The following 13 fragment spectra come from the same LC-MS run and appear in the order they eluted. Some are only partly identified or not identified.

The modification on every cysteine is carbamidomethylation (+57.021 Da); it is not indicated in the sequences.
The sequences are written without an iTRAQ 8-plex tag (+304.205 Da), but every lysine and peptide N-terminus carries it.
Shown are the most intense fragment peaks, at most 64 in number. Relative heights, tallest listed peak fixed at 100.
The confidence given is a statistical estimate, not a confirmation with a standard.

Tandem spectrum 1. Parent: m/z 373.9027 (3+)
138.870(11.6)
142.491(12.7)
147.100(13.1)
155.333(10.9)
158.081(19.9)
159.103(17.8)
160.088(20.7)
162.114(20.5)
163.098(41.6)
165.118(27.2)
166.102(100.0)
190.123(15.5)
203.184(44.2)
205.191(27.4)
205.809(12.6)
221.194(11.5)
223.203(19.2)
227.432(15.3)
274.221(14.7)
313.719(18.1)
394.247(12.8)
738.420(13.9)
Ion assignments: no assignments
Peptide candidates: no confident match
Neutral mass: 1118.686 Da

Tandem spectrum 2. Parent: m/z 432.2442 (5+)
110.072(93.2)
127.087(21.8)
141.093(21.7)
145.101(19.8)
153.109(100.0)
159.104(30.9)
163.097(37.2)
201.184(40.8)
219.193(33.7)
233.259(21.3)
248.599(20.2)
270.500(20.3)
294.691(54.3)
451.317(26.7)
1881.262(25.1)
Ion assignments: no assignments
Peptide candidates: unknown
Neutral mass: 2156.185 Da

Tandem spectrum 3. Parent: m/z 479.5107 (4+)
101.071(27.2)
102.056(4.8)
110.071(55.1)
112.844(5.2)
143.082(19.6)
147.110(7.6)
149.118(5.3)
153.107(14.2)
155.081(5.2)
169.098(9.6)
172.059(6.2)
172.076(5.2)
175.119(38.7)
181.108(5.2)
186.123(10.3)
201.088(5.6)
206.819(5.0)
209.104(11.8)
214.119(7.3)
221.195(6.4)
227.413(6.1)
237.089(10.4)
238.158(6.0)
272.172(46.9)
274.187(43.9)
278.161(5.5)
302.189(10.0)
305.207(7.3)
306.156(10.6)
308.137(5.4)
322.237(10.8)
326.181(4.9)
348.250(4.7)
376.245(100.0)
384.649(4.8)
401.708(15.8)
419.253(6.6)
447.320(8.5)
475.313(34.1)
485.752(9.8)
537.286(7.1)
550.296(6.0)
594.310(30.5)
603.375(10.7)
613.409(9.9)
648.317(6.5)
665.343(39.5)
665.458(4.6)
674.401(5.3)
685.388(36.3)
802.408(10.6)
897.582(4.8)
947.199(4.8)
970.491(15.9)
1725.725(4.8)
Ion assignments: y1+ (175.119), y5+ (537.286), y6+ (594.310), y7+ (665.343), y8+ (802.408), y8++ (401.708), y10+ (970.491), y10++ (485.752), b1+ (376.245), b2+ (475.313), b3+ (603.375), b4+ (674.401), y7-NH3+ (648.317), a1+ (348.250), a2+ (447.320), int(AA) (143.082), int(GP) (155.081), int(PA) (169.098), int(AH-CO) (181.108), int(AE) (201.088), int(AH) (209.104), int(AAA) (214.119), int(PAH) (306.156), imm Q (101.071), imm E (102.056), imm H (110.071)
Peptide candidates:
- AVQAAAEPAHAGPAGHR - firm
Modified residues: only the fixed ones
Neutral mass: 1914.014 Da

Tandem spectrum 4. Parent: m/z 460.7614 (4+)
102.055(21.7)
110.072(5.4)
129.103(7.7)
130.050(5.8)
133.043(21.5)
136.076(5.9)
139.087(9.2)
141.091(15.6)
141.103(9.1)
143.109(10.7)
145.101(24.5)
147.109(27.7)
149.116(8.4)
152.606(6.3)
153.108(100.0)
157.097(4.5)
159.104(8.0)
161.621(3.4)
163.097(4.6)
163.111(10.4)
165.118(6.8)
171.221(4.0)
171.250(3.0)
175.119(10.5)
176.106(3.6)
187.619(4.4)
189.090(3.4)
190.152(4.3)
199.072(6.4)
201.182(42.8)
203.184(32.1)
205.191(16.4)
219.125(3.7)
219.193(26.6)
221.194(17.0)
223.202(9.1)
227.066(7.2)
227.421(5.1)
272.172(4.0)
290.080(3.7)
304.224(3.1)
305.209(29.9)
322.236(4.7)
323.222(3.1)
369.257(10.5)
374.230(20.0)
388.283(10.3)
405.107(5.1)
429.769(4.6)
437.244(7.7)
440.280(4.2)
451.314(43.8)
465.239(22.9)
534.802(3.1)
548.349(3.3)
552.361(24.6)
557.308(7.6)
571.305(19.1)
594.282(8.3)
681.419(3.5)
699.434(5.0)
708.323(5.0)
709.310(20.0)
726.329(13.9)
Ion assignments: y1+ (451.314), y2+ (552.361), y3+ (699.434), b1+ (465.239), b2+ (594.282), b3+ (709.310), b4++ (571.305), y3-H2O+ (681.419), a1+ (437.244), imm E (102.055), imm C(cam) (133.043), cleaved tag (305.209)
Peptide candidates:
- CEDKFTK - good
Modified residues: only the fixed ones
Neutral mass: 1839.016 Da

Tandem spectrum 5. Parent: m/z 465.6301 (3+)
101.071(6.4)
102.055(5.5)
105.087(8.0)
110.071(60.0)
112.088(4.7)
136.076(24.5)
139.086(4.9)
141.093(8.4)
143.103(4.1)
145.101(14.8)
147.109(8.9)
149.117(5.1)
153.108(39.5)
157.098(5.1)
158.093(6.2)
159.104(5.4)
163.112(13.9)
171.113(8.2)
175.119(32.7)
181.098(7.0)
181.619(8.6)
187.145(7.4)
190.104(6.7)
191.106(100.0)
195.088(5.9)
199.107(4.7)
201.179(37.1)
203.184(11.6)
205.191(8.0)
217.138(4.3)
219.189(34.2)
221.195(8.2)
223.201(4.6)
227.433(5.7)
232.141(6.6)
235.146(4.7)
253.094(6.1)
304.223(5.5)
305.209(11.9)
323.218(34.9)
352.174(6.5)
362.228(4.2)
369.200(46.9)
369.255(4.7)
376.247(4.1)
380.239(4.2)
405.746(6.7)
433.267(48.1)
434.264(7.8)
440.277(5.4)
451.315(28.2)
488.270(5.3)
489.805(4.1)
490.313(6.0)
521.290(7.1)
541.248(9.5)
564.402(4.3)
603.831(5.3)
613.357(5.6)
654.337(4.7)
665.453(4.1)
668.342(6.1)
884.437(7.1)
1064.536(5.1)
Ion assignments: no assignments
Peptide candidates: unassigned
Neutral mass: 1393.868 Da

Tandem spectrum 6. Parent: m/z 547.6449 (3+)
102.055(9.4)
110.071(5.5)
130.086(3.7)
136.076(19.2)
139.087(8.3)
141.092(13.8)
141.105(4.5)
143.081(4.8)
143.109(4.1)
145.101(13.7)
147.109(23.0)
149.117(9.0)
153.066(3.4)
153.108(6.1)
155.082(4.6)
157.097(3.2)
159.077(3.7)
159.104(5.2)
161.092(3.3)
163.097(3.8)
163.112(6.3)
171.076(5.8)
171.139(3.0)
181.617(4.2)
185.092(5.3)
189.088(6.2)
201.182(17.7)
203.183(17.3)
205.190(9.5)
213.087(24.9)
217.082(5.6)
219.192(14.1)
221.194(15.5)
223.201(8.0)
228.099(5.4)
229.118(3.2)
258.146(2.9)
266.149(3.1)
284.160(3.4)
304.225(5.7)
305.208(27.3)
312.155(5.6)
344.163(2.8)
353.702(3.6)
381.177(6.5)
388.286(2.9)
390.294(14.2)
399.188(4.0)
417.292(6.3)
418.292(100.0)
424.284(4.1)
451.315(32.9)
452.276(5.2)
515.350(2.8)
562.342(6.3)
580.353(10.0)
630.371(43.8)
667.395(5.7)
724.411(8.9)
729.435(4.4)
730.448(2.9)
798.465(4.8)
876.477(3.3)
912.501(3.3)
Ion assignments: y1+ (451.315), y2+ (580.353), y3+ (667.395), y4+ (724.411), y6+ (912.501), b1+ (418.292), b2+ (515.350), b3+ (630.371), b4+ (729.435), y2-H2O+ (562.342), y4-H2O++ (353.702), b5-H2O+ (798.465), a1+ (390.294), int(PDV) (312.155), imm E (102.055)
Peptide candidates:
- IPDVSTGSEK - good
Modified residues: only the fixed ones
Neutral mass: 1639.913 Da

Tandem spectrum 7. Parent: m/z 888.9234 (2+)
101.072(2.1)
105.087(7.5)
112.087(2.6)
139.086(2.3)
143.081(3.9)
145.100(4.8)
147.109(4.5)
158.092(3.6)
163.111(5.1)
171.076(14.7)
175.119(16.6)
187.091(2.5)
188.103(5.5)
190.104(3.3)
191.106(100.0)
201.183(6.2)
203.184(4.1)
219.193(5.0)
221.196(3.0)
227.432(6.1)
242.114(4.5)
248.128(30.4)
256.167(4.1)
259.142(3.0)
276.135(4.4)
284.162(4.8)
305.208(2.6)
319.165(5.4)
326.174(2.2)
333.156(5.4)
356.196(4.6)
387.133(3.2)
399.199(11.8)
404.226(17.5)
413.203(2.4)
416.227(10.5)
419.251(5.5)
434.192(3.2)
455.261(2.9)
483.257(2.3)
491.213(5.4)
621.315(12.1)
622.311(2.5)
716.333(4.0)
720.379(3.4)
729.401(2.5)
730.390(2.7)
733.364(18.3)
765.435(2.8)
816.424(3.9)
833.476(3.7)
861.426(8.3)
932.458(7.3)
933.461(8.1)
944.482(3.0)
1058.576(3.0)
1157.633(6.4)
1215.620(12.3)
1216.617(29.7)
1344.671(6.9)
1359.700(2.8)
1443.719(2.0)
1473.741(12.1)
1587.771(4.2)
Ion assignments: no assignments
Peptide candidates: no peptide assigned
Neutral mass: 1775.832 Da
Part of the spectrum fits: NSDVLQSPLDSAAR (2+), giving y1+ (175.119), y4+ (404.226), b3+ (621.315), b4+ (720.379), y8+ (816.424), y9+ (944.482)

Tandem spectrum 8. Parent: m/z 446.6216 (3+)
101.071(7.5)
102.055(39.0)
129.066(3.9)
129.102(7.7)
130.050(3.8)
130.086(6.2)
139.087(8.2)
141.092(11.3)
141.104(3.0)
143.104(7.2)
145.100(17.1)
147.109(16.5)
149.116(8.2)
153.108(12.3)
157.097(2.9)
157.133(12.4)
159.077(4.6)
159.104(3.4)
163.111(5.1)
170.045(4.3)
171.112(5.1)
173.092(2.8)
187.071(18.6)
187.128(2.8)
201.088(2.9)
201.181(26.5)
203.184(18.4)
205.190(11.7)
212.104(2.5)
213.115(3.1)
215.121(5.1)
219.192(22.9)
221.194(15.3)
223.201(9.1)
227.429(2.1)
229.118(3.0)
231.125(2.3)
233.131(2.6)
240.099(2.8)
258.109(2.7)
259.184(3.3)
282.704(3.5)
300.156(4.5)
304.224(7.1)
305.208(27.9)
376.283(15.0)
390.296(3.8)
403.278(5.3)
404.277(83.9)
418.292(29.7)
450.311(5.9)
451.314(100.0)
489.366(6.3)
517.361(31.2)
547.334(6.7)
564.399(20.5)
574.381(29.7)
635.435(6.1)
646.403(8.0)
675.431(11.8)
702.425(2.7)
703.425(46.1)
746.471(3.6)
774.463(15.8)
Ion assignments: y1+ (451.314), y2+ (564.399), y2++ (282.704), y3+ (635.435), b1+ (404.277), b2+ (517.361), b3+ (574.381), b4+ (703.425), b5+ (774.463), y4-H2O+ (746.471), a1+ (376.283), a2+ (489.366), a4+ (675.431), int(GE-CO) (159.077), int(LG) (171.112), int(EA-CO) (173.092), int(GE) (187.071), int(EA) (201.088), imm E (102.055), cleaved tag (305.208)
Peptide candidates:
- VLGEAIK - good
Modified residues: only the fixed ones
Neutral mass: 1336.843 Da

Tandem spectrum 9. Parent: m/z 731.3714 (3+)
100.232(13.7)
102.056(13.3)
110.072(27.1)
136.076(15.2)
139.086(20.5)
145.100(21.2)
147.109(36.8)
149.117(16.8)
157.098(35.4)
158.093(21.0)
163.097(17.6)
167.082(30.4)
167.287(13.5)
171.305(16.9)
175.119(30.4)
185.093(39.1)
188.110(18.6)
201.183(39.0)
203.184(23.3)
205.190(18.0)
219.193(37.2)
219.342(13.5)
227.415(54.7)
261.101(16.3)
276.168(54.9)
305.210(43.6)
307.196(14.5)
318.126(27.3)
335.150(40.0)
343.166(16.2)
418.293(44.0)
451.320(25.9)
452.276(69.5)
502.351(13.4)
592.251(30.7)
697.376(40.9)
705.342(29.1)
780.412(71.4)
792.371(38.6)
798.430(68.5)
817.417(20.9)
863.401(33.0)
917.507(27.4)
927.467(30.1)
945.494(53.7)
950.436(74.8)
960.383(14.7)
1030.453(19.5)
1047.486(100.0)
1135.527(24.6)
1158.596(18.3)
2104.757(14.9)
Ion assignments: y1+ (175.119), y2+ (335.150), y4+ (592.251), y5+ (705.342), y6+ (792.371), y7+ (863.401), y8+ (950.436), y9+ (1047.486), b1+ (452.276), b4+ (697.376), b5+ (798.430), b6+ (945.494), y1-NH3+ (158.093), y2-NH3+ (318.126), y9-NH3+ (1030.453), b5-H2O+ (780.412), a6+ (917.507), int(SP-CO) (157.098), int(SP-H2O) (167.082), int(SP) (185.093), imm E (102.056), cleaved tag (305.210)
Peptide candidates:
- FTSGTFLSPSASLQECR - firm
Modified residues: only the fixed ones
Neutral mass: 2191.092 Da

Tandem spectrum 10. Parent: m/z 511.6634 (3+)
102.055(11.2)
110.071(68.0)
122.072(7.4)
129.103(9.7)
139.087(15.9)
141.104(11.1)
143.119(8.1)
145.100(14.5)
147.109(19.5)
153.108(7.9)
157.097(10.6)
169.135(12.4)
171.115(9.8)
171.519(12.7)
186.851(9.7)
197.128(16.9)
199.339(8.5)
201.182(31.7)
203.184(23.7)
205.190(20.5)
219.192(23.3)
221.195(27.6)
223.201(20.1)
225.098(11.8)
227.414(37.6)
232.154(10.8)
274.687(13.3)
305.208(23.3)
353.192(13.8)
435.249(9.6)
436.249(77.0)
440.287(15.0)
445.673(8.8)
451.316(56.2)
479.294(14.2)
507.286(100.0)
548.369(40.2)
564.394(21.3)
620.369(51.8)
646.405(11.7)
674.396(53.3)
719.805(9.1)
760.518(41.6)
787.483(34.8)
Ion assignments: y1+ (451.316), y2+ (564.394), b1+ (436.249), b2+ (507.286), b3+ (620.369), a2+ (479.294), imm H (110.071), cleaved tag (305.208)
Peptide candidates:
- MALLVHLK - tentative
Neutral mass: 1531.968 Da

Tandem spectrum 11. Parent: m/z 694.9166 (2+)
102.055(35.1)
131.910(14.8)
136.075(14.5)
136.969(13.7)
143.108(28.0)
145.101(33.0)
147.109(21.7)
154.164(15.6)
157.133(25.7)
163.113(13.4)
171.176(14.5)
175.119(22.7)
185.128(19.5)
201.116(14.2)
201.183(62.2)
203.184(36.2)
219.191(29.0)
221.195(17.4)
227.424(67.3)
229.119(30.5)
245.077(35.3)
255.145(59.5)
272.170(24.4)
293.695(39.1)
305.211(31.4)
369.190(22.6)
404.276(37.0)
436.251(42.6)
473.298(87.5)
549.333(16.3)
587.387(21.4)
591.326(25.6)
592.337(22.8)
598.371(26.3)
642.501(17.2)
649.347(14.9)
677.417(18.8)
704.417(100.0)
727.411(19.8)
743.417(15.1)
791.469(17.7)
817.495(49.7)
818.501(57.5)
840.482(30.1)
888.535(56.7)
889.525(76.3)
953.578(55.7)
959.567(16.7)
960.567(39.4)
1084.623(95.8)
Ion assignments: y1+ (175.119), y2+ (272.170), y5+ (598.371), y6+ (727.411), y7+ (840.482), y8+ (953.578), b1+ (436.251), b2+ (549.333), b4+ (791.469), y2-NH3+ (255.145), y3-NH3+ (369.190), imm E (102.055), cleaved tag (305.211)
Peptide candidates:
- MLLEVLNPR - good
Modified residues: only the fixed ones
Neutral mass: 1387.819 Da

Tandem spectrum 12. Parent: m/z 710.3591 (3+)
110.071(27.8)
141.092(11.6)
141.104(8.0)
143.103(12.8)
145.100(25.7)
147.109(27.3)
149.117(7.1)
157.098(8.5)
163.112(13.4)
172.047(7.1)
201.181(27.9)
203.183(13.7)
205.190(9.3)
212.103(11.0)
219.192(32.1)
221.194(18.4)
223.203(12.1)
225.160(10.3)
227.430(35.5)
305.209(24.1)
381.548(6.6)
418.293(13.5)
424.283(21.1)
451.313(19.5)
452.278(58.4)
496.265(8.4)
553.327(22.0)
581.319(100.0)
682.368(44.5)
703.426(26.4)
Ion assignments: no assignments
Peptide candidates: unidentified
Neutral mass: 2128.055 Da

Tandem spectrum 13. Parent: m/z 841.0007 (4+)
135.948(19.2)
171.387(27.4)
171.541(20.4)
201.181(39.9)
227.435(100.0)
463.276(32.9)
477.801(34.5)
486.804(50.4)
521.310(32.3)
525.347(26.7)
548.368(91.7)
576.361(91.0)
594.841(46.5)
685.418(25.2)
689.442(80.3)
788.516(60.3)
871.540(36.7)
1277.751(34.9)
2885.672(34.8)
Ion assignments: y2+ (548.368), y3+ (685.418), b2+ (463.276), b3+ (576.361), b4+ (689.442), b5+ (788.516), b6-H2O+ (871.540)
Peptide candidates:
- TGIIVTTSEAVLLQLVADKDHPK - good
Modified residues: only the fixed ones
Neutral mass: 3359.974 Da

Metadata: Species: Capra hircus. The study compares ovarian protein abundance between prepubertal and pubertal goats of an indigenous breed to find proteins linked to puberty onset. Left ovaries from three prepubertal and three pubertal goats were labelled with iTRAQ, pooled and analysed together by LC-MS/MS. The sample: strain: Anhui white goat; material: ovary; itraq mix: prepubertal and pubertal ovaries. The proteins had been digested by trypsin. Instrument for these spectra: Q Exactive HF.